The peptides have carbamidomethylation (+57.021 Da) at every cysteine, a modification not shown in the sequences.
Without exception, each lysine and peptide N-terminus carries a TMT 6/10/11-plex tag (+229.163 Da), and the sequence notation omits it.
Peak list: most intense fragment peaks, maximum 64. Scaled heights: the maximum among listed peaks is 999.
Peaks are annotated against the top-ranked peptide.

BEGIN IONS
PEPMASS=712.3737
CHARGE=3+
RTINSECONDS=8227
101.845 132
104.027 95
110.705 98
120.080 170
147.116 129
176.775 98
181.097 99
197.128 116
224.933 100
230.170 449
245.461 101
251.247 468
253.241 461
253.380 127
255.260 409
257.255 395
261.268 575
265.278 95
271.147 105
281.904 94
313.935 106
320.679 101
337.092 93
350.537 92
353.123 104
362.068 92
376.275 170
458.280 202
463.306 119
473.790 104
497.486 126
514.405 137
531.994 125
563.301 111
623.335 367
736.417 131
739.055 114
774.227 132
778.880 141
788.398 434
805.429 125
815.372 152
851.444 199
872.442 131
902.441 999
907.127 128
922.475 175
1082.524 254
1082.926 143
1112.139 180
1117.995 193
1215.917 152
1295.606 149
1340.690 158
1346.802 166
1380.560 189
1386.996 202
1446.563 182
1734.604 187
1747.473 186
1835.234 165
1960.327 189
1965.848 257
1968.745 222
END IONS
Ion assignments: 376.275: y1 | 463.306: y2 | 623.335: y3 | 736.417: y4 | 851.444: y5 | 922.475: y6 | 458.280: b2 | 788.398: b5 | 902.441: b6 | 1082.524: b8-H2O | 230.170: whole tag
Best candidate: LDQSDNPTLADICSK (secure, 99%)
Chemical formula: C84[13C]8H153N21[15N]2O32S
Calculated monoisotopic mass: 2134.0982 Da
Precursor mass error: +0.5 ppm
Intensity explained: 28%
Bonds covered: 9 of 14
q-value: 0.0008
Source protein: Protein phosphatase 1 regulatory subunit 32 (MGAL_10B083336, A0A8B6DUH0)
Organism: Mytilus galloprovincialis

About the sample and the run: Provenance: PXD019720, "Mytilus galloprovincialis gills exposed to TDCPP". This one is from Mytilus galloprovincialis. Digestion enzyme: trypsin. The mass spectrometer was LTQ Orbitrap Elite.